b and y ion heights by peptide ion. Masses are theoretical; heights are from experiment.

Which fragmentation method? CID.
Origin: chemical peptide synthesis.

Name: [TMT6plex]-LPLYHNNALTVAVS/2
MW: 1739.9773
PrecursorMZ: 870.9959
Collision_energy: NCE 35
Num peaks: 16
343.254 2 b1
541.303 4 b7++
553.391 1 b3
576.822 15 b8++
633.364 24 b9++
683.888 10 b10++
716.454 4 b4
733.422 21 b11++
768.940 100 b12++
818.475 45 b13++
853.513 3 b5
967.556 1 b6
1081.599 1 b7
1152.636 2 b8
1265.720 4 b9
1398.738 2 y13

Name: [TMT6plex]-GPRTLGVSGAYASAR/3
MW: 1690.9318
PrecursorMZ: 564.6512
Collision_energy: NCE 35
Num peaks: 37
175.119 13 y1
246.156 3 y2
270.676 17 b3++
284.148 1 y5++
287.192 9 b1
319.666 2 y6++
321.200 8 b4++
333.188 10 y3
377.742 3 b5++
384.244 4 b2
404.225 29 y4
406.253 21 b6++
455.787 15 b7++
499.303 27 b8++
527.814 49 b9++
540.346 6 b3
567.289 11 y5
638.326 21 y6
644.864 72 b11++
654.855 1 y13++
680.383 69 b12++
695.347 62 y7
703.381 17 y14++
723.899 49 b13++
754.477 3 b5
759.417 61 b14++
782.379 100 y8
811.499 7 b6
881.448 11 y9
910.567 8 b7
938.469 24 y10
997.599 2 b8
1051.553 10 y11
1054.621 6 b9
1125.658 9 b10
1152.601 9 y12
1288.721 2 b11

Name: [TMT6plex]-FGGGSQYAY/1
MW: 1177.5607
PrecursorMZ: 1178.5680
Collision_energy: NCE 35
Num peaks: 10
377.239 6 b1
434.260 4 b2
491.282 7 b3
548.303 9 b4
635.335 16 b5
745.315 8 y7
763.394 72 b6
802.337 3 y8
926.457 98 b7
997.494 100 b8

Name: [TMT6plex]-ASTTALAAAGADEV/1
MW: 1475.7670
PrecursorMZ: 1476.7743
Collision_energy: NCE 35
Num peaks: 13
489.287 6 b3
590.335 21 b4
661.372 59 b5
774.456 81 b6
816.410 1 y9
845.493 99 b7
916.530 100 b8
987.567 69 b9
988.495 4 y11
1044.589 36 b10
1115.626 33 b11
1230.653 75 b12
1359.695 56 b13

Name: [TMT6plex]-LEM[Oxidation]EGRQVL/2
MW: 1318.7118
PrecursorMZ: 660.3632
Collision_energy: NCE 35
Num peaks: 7
472.297 50 b2
481.252 25 b6++
545.282 25 b7++
572.352 75 y5
594.816 100 b8++
619.332 25 b3
748.375 50 b4

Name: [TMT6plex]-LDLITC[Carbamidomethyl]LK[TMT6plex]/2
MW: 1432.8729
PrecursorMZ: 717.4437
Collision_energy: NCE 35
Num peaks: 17
343.254 18 b1
375.723 2 y4++
376.276 40 y1
458.281 100 b2
488.807 10 y6++
489.360 26 y2
546.320 1 y7++
571.365 44 b3
649.390 31 y3
684.449 46 b4
750.438 63 y4
785.497 17 b5
863.522 32 y5
945.528 22 b6
976.606 74 y6
1058.612 16 b7
1091.633 37 y7

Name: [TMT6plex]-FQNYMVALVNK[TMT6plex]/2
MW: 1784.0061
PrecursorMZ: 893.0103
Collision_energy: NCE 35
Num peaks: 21
376.276 36 y1
377.239 28 b1
490.319 80 y2
505.297 30 b2
589.387 62 y3
619.340 43 b3
702.471 53 y4
704.895 1 y10++
773.508 100 y5
782.403 76 b4
872.577 55 y6
913.444 71 b5
1003.617 56 y7
1012.512 89 b6
1083.549 73 b7
1166.681 31 y8
1196.634 70 b8
1280.723 33 y9
1295.702 51 b9
1408.782 35 y10
1409.745 33 b10

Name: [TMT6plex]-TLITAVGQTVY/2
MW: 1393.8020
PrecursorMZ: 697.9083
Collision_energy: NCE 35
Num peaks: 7
557.386 100 b3
567.277 43 y5
666.346 29 y6
729.471 29 b5
828.539 100 b6
838.430 14 y8
1013.619 29 b8

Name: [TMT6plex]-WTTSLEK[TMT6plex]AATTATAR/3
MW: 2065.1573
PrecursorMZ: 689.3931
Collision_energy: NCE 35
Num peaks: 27
246.156 2 y2
347.204 2 y3
416.250 29 b1
418.241 5 y4
517.297 19 b2
519.289 10 y5
560.338 100 y9++
618.345 12 b3
620.336 19 y6
624.859 17 y10++
652.884 61 b7++
681.401 7 y11++
705.377 12 b4
723.922 59 b9++
724.917 24 y12++
762.410 27 y8
774.445 36 b10++
775.441 54 y13++
818.461 10 b5
824.969 27 b11++
825.965 68 y14++
860.488 19 b12++
911.012 34 b13++
946.530 63 b14++
947.504 56 b6
1119.668 3 y9
1248.711 3 y10